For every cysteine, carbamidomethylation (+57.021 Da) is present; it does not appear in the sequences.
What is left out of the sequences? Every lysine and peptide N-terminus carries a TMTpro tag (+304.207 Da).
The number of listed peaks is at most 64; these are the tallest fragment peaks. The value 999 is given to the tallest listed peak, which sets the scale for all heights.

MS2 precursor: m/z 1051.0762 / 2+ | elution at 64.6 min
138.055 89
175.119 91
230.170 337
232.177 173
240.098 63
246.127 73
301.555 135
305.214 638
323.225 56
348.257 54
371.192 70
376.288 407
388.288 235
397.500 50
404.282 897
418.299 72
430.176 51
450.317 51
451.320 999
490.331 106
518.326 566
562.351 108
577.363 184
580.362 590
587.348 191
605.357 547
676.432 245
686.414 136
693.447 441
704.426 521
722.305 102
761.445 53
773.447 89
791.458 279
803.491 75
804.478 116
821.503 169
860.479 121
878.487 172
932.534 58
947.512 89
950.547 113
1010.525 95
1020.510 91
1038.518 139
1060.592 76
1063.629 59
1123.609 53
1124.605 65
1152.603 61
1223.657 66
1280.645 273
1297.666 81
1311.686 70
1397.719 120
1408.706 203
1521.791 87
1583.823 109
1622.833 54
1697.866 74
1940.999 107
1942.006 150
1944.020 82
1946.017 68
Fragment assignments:
ion	m/z
whole tag	305.214
int LEQ	371.192
a1	376.288
b1	404.282
y1	451.320
a2	490.331
b2	518.326
y2-H2O	562.351
a3	577.363
y2	580.362
b3-H2O	587.348
b3	605.357
a4	676.432
b4-H2O	686.414
y3	693.447
b4	704.426
b5-H2O	773.447
b5	791.458
y4-H2O	803.491
y4-NH3	804.478
y4	821.503
b6-H2O	860.479
b6	878.487
y5-H2O	932.534
y5	950.547
a7	1010.525
b7-H2O	1020.510
b7	1038.518
y6	1063.629
y7	1223.657
b9	1280.645
y9	1397.719
b10	1408.706
b11	1521.791
y11	1583.823
y12	1697.866
Best candidate: VNSVSSCLEQLEK - 99%
Modifications: only the fixed ones
Molecular formula: C77[13C]14H155N19[15N]4O30S
Monoisotopic mass: 2100.1382 Da
Bonds covered: 12 of 12
From protein: Huntingtin interacting protein 1 (Hip1, A0ABK0LGQ7)
Residues: 673-685

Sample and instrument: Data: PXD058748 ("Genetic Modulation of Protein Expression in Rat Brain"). Species: Rattus norvegicus. Recorded for this sample: material: whole brain. enzyme=trypsin. Peptides were fragmented with HCD and the spectra were recorded on Orbitrap Fusion.